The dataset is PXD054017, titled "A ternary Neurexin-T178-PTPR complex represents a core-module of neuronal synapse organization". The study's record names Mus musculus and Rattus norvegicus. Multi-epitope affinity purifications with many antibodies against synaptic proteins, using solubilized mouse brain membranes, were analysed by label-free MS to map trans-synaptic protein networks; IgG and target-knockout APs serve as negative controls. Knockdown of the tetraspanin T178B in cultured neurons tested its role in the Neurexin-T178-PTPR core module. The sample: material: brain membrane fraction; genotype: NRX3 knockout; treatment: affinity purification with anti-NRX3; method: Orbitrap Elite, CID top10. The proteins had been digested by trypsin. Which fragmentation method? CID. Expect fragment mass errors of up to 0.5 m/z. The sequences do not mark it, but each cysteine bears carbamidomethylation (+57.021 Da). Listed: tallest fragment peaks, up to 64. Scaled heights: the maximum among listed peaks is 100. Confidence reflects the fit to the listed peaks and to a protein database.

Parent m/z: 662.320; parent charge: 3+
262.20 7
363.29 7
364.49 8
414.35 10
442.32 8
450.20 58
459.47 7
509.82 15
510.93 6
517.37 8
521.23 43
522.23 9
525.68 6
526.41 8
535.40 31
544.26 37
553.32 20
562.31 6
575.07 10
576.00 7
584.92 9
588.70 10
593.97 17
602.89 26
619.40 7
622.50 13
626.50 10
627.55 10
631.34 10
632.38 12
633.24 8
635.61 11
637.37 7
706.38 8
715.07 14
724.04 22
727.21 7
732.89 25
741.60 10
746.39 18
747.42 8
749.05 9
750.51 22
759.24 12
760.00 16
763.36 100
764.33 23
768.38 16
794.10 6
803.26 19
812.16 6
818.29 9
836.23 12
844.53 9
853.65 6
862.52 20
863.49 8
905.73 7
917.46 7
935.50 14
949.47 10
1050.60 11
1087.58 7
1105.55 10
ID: EDSKTSTSVTSVNQASTSR
Match probability: 99%
Mods: none
Chemical formula: C77H133N25O36
Calculated mass: 1983.9345 Da
Explained intensity: 60%
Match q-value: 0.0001
Neutral mass: 1983.938 Da
Fragment assignments:
763.36  y(7)
450.20  y(4)
521.23  y(5)
544.26  b(5)-NH3
602.89  b(12)-H2O++
732.89  b(14)++
764.33  y(7) M+1
724.04  b(14)-H2O++
553.32  b(11)-H2O++
862.52  y(8) or b(17)++
746.39  y(7)-NH3
768.38  b(15)++
509.82  b(10)-H2O++
935.50  b(9)
836.23  b(8)
632.38  y(6)-NH3
1050.60  y(10)
949.47  y(9)
631.34  y(6)-H2O or b(6)-NH3
522.23  y(5) M+1
747.42  y(7)-NH3 M+1
442.32  b(4)-H2O
363.29  y(3)
917.46  b(9)-H2O
262.20  y(2)
562.31  b(11)++
812.16  b(16)++
525.68  y(10)++